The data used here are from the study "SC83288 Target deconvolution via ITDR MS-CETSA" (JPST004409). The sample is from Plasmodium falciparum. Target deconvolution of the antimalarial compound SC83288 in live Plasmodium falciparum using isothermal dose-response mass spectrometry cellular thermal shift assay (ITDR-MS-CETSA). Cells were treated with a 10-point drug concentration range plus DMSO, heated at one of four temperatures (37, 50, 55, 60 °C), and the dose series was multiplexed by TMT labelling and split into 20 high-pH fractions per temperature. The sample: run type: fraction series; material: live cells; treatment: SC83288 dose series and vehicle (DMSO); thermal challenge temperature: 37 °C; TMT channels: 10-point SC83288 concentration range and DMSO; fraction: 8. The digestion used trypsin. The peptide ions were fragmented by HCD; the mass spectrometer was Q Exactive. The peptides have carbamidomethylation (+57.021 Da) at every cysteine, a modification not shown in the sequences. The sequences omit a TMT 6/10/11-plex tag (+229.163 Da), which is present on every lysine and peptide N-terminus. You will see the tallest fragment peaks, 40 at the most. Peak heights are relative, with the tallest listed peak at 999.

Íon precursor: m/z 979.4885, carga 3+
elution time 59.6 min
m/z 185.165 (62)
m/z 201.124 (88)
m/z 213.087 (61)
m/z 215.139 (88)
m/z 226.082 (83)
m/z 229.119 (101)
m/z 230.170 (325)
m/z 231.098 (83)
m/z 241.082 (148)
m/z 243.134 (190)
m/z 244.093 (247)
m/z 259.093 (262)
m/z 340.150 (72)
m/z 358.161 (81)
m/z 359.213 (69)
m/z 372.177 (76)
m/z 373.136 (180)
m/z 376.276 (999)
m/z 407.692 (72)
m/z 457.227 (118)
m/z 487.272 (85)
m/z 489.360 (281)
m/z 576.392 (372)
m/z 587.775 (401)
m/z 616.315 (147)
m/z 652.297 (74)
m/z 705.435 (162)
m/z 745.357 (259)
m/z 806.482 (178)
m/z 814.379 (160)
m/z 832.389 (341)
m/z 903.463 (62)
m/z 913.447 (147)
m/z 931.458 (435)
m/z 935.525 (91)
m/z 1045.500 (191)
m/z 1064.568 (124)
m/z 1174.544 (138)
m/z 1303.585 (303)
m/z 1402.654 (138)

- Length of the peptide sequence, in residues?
  The peptide has 21 residues.

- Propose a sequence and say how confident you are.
  EQEESVNEEVLEEVEETESIK
ID confidence: near certain, 99%

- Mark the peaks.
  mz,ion
376.276,y1
931.458,b6
576.392,y3
832.389,b5
230.170,intact tag
1303.585,b9
489.360,y2
259.093,int(EE)
745.357,b4
244.093,int(NE)
1045.500,b7
243.134,int(LE)
373.136,int(NEE)
806.482,y5
705.435,y4
814.379,b5-H2O
241.082,int(EE-H2O)
913.447,b6-H2O
616.315,b3
1174.544,b8
1402.654,b10
1064.568,y7
229.119,int(EV)
935.525,y6
215.139,int(LE-CO)
201.124,int(SI)
487.272,b2
231.098,int(ET)
226.082,int(NE-H2O)
358.161,int(EEV)
372.177,int(LEE)
340.150,int(EEV-H2O)
359.213,b1
903.463,a6
213.087,int(ET-H2O)

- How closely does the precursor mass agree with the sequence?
  The m/z calculates to 979.4886, so the error is -0.1 ppm.

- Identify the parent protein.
  Erythrocyte membrane-associated giant protein antigen 332 (Q9U459), residues 3762 to 3782.

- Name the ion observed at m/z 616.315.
  You are looking at b3 at m/z 616.315, which corresponds to the first 3 residues (EQE), charge 1+.